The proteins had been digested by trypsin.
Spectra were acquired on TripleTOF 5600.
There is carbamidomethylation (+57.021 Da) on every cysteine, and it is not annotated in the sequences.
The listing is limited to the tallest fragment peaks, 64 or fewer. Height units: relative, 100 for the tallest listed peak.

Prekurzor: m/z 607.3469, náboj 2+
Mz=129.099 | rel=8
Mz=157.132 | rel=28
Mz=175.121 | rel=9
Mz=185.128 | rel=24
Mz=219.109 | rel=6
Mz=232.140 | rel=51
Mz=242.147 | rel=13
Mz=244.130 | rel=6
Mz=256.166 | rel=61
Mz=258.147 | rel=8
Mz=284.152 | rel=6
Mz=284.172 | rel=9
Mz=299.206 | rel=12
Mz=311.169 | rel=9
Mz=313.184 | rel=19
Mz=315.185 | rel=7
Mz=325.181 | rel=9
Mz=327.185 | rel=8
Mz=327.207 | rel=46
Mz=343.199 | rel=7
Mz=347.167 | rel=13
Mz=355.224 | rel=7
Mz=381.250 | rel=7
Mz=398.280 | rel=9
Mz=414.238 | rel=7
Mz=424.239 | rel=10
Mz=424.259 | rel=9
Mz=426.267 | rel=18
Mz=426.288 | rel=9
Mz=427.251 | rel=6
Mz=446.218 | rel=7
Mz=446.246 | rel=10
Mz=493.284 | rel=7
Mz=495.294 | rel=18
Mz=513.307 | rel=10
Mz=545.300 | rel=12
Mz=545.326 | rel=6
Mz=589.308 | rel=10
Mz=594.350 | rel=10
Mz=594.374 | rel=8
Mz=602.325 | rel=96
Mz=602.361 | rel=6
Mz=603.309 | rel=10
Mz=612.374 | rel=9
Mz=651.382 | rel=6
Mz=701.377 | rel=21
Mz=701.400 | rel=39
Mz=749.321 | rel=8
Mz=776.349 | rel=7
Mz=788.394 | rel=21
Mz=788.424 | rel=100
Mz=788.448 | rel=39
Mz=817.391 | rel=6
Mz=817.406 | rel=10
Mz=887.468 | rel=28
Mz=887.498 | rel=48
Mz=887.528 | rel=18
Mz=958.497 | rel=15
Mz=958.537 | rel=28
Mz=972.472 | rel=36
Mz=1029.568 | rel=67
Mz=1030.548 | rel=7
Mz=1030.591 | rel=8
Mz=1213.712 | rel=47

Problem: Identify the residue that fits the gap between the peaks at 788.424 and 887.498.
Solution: The separation is 99.074, consistent with valine (V) at residue mass 99.068.

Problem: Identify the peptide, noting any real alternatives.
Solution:
1. AIAAVSVGVVDGR: 99%

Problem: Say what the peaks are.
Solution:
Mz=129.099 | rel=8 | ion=?
Mz=157.132 | rel=28 | ion=a2
Mz=175.121 | rel=9 | ion=y1
Mz=185.128 | rel=24 | ion=b2
Mz=219.109 | rel=6 | ion=?
Mz=232.140 | rel=51 | ion=y2
Mz=242.147 | rel=13 | ion=AAV internal
Mz=244.130 | rel=6 | ion=SVG internal
Mz=256.166 | rel=61 | ion=b3
Mz=258.147 | rel=8 | ion=AVS internal
Mz=284.152 | rel=6 | ion=?
Mz=284.172 | rel=9 | ion=?
Mz=299.206 | rel=12 | ion=a4
Mz=311.169 | rel=9 | ion=?
Mz=313.184 | rel=19 | ion=?
Mz=315.185 | rel=7 | ion=?
Mz=325.181 | rel=9 | ion=?
Mz=327.185 | rel=8 | ion=?
Mz=327.207 | rel=46 | ion=b4
Mz=343.199 | rel=7 | ion=VSVG internal
Mz=347.167 | rel=13 | ion=y3
Mz=355.224 | rel=7 | ion=?
Mz=381.250 | rel=7 | ion=?
Mz=398.280 | rel=9 | ion=a5
Mz=414.238 | rel=7 | ion=?
Mz=424.239 | rel=10 | ion=?
Mz=424.259 | rel=9 | ion=?
Mz=426.267 | rel=18 | ion=b5
Mz=426.288 | rel=9 | ion=?
Mz=427.251 | rel=6 | ion=?
Mz=446.218 | rel=7 | ion=?
Mz=446.246 | rel=10 | ion=y4
Mz=493.284 | rel=7 | ion=?
Mz=495.294 | rel=18 | ion=b6-H2O
Mz=513.307 | rel=10 | ion=b6
Mz=545.300 | rel=12 | ion=y5
Mz=545.326 | rel=6 | ion=?
Mz=589.308 | rel=10 | ion=?
Mz=594.350 | rel=10 | ion=b7-H2O
Mz=594.374 | rel=8 | ion=?
Mz=602.325 | rel=96 | ion=y6
Mz=602.361 | rel=6 | ion=?
Mz=603.309 | rel=10 | ion=?
Mz=612.374 | rel=9 | ion=b7
Mz=651.382 | rel=6 | ion=b8-H2O
Mz=701.377 | rel=21 | ion=?
Mz=701.400 | rel=39 | ion=y7
Mz=749.321 | rel=8 | ion=?
Mz=776.349 | rel=7 | ion=?
Mz=788.394 | rel=21 | ion=?
Mz=788.424 | rel=100 | ion=y8
Mz=788.448 | rel=39 | ion=?
Mz=817.391 | rel=6 | ion=?
Mz=817.406 | rel=10 | ion=?
Mz=887.468 | rel=28 | ion=?
Mz=887.498 | rel=48 | ion=y9
Mz=887.528 | rel=18 | ion=?
Mz=958.497 | rel=15 | ion=?
Mz=958.537 | rel=28 | ion=y10
Mz=972.472 | rel=36 | ion=?
Mz=1029.568 | rel=67 | ion=y11
Mz=1030.548 | rel=7 | ion=?
Mz=1030.591 | rel=8 | ion=?
Mz=1213.712 | rel=47 | ion=?